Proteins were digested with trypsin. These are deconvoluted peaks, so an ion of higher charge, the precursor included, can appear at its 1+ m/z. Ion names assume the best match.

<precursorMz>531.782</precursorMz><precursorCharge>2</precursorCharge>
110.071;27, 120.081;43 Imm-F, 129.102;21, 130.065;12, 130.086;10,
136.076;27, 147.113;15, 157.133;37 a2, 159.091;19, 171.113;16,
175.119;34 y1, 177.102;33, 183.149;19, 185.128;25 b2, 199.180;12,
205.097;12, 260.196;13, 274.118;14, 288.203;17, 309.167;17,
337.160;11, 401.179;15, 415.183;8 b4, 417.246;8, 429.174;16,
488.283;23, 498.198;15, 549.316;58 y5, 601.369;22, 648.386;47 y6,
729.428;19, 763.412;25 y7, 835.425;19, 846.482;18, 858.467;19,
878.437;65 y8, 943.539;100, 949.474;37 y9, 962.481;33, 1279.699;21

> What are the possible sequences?
* LADDVGGLFR - 0.99

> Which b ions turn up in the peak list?
b2 and b4.

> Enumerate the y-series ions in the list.
y1, y5, y6, y7, y8 and y9.

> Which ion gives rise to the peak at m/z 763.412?
Assignment for m/z 763.412: y7, i.e. the last 7 residues (DVGGLFR), charge 1+.